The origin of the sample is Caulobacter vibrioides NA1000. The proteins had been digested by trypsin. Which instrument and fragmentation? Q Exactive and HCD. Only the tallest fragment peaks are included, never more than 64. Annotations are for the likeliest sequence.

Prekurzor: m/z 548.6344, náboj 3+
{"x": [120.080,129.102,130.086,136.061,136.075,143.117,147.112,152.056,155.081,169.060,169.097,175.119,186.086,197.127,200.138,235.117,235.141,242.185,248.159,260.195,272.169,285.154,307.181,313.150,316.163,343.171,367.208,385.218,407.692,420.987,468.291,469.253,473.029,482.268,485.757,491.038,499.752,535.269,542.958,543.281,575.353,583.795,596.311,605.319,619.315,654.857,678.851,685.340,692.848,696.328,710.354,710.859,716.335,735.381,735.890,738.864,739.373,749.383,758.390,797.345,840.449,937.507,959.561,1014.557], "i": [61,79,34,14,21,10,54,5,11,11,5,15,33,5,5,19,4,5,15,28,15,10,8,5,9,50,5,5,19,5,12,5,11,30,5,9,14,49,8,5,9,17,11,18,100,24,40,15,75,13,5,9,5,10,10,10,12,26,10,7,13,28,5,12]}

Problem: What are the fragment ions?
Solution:
| m/z | ion |
|---|---|
| 120.080 | imm F |
| 129.102 | y1-H2O |
| 130.086 | y1-NH3 |
| 147.112 | y1 |
| 169.097 | AP internal |
| 242.185 | y2-H2O |
| 260.195 | y2 |
| 316.163 | PAF internal |
| 343.171 | b6^2 |
| 407.692 | b7^2 |
| 499.752 | b9^2 |
| 535.269 | b10^2 |
| 542.958 | precursor-NH3^3 |
| 575.353 | y5 |
| 583.795 | b11^2 |
| 619.315 | b12^2 |
| 685.340 | b6 |
| 692.848 | b13^2 |
| 735.381 | y14-H2O^2 |
| 749.383 | b14^2 |
| 797.345 | b7-NH3 |
| 959.561 | y9 |

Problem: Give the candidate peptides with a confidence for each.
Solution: RARGEDEIAAPAFLK
How sure: 99%

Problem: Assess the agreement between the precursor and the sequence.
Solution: The error is +1.4 ppm, given a calculated m/z of 548.6336.

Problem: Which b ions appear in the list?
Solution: b6, b7, b9, b10, b11, b12, b13 and b14.

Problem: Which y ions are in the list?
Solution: y1, y2, y5 and y9.